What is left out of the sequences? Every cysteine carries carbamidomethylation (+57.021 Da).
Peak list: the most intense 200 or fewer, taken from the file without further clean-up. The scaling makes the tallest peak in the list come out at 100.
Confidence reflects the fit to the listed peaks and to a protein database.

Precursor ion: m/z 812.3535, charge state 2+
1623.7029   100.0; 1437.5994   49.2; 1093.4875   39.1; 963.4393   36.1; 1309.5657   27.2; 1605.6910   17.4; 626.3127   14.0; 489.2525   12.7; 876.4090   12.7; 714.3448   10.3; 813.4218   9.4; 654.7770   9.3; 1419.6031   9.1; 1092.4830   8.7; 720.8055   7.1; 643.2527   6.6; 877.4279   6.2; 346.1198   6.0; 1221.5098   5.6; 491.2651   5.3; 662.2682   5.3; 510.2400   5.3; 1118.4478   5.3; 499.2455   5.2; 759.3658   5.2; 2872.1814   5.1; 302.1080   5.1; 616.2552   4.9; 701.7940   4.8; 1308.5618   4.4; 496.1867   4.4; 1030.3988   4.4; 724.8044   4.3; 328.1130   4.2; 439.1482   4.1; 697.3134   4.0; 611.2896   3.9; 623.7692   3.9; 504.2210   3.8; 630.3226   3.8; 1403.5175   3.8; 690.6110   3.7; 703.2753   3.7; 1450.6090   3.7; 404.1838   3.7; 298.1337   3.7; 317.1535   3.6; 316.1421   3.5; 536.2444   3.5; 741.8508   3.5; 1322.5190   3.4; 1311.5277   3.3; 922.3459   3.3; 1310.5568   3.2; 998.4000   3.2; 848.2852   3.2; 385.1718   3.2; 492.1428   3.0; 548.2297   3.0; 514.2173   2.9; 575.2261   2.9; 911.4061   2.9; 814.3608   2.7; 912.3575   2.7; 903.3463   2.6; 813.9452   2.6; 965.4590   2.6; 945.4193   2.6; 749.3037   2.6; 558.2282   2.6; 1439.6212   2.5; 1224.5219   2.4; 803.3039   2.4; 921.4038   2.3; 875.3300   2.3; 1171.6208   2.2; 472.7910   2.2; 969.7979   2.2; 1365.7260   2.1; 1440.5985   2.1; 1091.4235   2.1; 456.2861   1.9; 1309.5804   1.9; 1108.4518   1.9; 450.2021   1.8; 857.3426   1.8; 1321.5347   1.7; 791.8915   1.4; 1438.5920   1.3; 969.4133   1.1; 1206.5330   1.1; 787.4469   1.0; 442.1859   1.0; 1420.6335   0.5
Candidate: SVESEESYSHWQR (99%)
Modified residues: none | Chemical formula: C69H98N20O26 | Monoisotopic mass: 1622.6961 Da | Backbone bonds with an ion: 9 of 12 | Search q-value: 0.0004 | Protein's organism: Mus musculus | Order taken from the database: S1-V2, Y8-S9, Q12-R13
Peak identities:
* 298.1337 = b3-H2O+
* 385.1718 = b4-H2O+
* 489.2525 = y3+
* 514.2173 = b5-H2O+
* 626.3127 = y4+
* 643.2527 = b6-H2O+
* 654.7770 = y10++
* 876.4090 = y6+
* 945.4193 = y7-H2O+
* 963.4393 = y7+
* 998.4000 = b9+
* 1092.4830 = y8+
* 1221.5098 = y9+
* 1308.5618 = y10+
* 1321.5347 = b11+
* 1419.6031 = y11-H2O+
* 1437.5994 = y11+
* 1438.5920 = y11+ isotope
* 1623.7029 = precursor+

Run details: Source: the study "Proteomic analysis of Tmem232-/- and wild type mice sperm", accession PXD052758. Sample origin: Mus musculus. Recorded for this sample: material: sperm from caudal epididymis; time: 8 weeks old; multiplexed genotypes: Tmem232 knockout and wild type. Proteins were digested with trypsin. Mass spectrometer used: timsTOF Pro. The peak lists were processed by MaxQuant, which moves fragments of known charge to their 1+ m/z.